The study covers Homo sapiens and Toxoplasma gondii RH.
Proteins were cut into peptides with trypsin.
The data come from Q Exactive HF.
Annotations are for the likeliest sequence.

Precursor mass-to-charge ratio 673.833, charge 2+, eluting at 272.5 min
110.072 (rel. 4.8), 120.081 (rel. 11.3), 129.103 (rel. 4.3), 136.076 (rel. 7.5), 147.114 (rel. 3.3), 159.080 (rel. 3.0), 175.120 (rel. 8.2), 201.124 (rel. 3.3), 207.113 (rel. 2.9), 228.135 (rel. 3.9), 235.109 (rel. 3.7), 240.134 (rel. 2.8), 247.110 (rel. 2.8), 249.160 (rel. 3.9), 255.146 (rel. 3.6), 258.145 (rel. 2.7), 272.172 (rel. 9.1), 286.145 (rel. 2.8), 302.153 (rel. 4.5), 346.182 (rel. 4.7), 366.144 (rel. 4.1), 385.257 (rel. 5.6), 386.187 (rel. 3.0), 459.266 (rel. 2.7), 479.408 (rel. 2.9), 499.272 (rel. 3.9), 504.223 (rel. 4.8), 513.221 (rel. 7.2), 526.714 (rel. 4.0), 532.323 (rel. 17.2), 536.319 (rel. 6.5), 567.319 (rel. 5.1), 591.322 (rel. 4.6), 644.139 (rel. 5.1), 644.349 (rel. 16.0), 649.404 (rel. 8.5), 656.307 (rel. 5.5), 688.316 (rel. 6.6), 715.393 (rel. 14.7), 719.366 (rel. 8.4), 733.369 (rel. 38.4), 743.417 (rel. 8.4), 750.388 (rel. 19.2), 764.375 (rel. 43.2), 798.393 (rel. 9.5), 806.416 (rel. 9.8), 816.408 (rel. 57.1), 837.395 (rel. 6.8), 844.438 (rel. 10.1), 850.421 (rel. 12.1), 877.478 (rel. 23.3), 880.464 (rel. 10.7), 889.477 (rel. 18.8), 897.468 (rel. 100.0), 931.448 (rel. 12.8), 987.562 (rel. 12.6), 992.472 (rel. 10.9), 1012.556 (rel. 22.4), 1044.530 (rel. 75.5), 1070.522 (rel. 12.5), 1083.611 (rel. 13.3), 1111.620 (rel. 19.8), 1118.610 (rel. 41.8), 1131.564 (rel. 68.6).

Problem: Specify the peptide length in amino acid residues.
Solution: 11 residues.

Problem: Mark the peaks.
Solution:
120.081: imm(F)
175.120: y1
207.113: internal-SF-CO
235.109: internal-SF
255.146: y2-NH3
272.172: y2
366.144: internal-FW[+31.9898]
385.257: y3
532.323: y4
733.369: y5-NH3
750.388: y5
897.468: y6
1044.530: y7
1131.564: y8

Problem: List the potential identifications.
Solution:
#1 GSASFFW[+31.9898]FLPR - high

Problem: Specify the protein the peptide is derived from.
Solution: Bacterial alpha-2-macroglobulin MG10 domain-containing protein (BN1205_038390, B9QNR2, Toxoplasma gondii), residues 2885 to 2895.

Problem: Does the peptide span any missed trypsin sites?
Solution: Missed sites: 0.